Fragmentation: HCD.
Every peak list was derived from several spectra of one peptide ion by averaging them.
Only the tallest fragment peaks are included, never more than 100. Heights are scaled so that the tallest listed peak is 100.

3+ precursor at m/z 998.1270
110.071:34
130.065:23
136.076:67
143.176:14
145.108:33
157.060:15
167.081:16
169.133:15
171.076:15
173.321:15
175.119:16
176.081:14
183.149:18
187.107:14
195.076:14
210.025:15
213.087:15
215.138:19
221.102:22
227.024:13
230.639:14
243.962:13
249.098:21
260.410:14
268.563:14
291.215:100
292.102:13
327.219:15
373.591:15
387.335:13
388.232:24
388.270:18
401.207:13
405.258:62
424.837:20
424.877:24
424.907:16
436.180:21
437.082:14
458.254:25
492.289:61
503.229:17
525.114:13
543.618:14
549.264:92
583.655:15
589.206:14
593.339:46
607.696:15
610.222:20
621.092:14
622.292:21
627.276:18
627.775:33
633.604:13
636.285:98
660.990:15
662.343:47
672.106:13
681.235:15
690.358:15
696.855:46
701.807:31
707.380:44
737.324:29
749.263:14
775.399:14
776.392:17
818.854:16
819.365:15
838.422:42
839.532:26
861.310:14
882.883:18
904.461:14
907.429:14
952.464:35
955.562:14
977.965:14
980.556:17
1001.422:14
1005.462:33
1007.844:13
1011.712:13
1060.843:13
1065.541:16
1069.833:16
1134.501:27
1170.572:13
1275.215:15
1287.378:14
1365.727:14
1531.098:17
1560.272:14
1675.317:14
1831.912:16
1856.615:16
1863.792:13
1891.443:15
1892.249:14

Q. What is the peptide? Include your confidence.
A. (itraq4)-MC(cam)LINNDEHMAYQYLNMNTSNK(itraq4), probability 99%

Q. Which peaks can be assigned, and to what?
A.
| m/z | ion |
|---|---|
| 291.215 | y1 |
| 405.258 | y2 |
| 492.289 | y3 |
| 593.339 | y4 |
| 707.380 | y5 |
| 838.422 | y6 |
| 952.464 | y7 |
| 1065.541 | y8 |
| 436.180 | b2 |
| 549.264 | b3 |
| 662.343 | b4 |
| 776.392 | b5 |
| 1005.462 | b7 |
| 1134.501 | b8 |
| 636.285 | b9²⁺ |
| 701.807 | b10²⁺ |
| 737.324 | b11²⁺ |
| 818.854 | b12²⁺ |
| 882.883 | b13²⁺ |
| 388.232 | y2-NH3 |
| 690.358 | y5-NH3 |
| 627.276 | b9-H2O²⁺ |
| 627.775 | b9-NH3²⁺ |
| 110.071 | imm H |
| 136.076 | imm Y |
| 145.108 | intact tag |
| 819.365 | b12²⁺ M+1 |

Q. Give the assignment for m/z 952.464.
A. The m/z 952.464 peak is y7, meaning the last 7 residues (NMNTSNK), charge 1+.